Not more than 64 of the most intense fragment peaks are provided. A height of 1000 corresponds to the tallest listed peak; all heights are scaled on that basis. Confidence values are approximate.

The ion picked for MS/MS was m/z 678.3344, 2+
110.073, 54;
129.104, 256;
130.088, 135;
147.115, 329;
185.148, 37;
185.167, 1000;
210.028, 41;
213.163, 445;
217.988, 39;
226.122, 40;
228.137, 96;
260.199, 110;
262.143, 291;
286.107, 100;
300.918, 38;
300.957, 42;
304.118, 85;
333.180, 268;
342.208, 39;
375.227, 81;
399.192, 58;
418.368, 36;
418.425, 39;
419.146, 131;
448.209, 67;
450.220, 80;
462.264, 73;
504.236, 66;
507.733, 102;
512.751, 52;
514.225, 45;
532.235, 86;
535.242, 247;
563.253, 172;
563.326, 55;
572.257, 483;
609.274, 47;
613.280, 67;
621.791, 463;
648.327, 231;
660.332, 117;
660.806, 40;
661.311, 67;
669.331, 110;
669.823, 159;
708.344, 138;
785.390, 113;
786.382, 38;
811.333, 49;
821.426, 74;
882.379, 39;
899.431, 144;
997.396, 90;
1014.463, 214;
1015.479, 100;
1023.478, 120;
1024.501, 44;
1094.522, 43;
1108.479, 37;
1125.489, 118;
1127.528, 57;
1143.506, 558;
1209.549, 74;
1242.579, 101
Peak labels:
* 110.073 = imm H
* 129.104 = y1-H2O
* 130.088 = y1-NH3
* 147.115 = y1
* 185.167 = a2
* 213.163 = b2
* 262.143 = y2
* 333.180 = y3
* 342.208 = b3
* 448.209 = y4
* 450.220 = y8^2
* 507.733 = y9^2
* 535.242 = y5
* 563.253 = y10-H2O^2
* 572.257 = y10^2
* 613.280 = y11-NH3^2
* 621.791 = y11^2
* 648.327 = y6
* 669.331 = precursor-H2O^2
* 669.823 = precursor-NH3^2
* 708.344 = b6
* 785.390 = y7
* 821.426 = b7
* 899.431 = y8
* 1014.463 = y9
* 1023.478 = b9
* 1094.522 = b10
* 1125.489 = y10-H2O
* 1143.506 = y10
* 1209.549 = b11
* 1242.579 = y11
Possible peptides:
1. IVEDNHLSDADK - 0.99
Modifications: none
Calculated mass: 1354.6365 Da
Share of listed intensity explained: 76%
Cleavages seen: 11 of 11
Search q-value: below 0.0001
Precursor neutral mass: 1354.654 Da
Residues whose order the peaks leave open: none

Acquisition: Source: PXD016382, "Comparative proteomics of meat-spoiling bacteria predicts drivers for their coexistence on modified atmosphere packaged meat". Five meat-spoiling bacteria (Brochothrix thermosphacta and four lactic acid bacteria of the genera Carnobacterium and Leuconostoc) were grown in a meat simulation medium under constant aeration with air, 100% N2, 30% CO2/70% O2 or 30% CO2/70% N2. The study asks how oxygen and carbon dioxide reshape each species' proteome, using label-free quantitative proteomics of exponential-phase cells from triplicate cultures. Sample conditions: material: bacterial cells; medium: meat simulation medium; time: exponential growth phase. Proteins were digested with trypsin. Run on Q Exactive HF-X, fragmented with HCD.